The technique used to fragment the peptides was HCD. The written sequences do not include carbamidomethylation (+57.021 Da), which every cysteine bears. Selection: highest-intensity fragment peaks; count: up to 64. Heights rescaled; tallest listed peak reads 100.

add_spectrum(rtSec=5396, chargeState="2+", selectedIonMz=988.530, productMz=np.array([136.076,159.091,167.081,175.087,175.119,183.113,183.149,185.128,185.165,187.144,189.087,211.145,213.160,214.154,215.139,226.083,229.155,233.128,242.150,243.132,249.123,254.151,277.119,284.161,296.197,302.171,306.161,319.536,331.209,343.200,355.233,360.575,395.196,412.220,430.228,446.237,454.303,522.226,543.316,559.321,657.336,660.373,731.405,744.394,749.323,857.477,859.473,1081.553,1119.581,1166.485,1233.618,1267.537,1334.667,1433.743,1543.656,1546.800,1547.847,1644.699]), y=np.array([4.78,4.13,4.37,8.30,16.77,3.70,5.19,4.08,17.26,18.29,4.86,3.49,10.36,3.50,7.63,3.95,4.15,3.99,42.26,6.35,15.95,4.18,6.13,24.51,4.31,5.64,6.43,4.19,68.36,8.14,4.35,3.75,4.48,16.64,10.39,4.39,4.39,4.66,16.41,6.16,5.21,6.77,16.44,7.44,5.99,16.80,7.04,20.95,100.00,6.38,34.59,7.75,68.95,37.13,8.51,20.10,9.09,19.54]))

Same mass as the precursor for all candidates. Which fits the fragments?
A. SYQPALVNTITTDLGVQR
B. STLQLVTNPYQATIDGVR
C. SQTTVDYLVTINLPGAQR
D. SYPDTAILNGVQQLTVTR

B, STLQLVTNPYQATIDGVR.

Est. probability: 0.99
Fragment annotation: 136.08 Imm-Y, 175.12 y1, 185.17 internal LV-CO, 187.14 internal TL-CO, 189.09 b2, 213.16 internal LV, 214.15 internal LQ-CO, 215.14 internal TL, 242.15 internal LQ, 284.16 b3-H2O, 302.17 b3, 331.21 y3, 343.20 internal TLQ, 355.23 internal LQL, 412.22 b4-H2O, 430.23 b4, 446.24 y4, 454.30 internal LQLV, 543.32 b5, 559.32 y5, 660.37 y6, 731.41 y7, 857.48 b8, 859.47 y8, 1119.58 y10, 1233.62 y11, 1334.67 y12, 1433.74 y13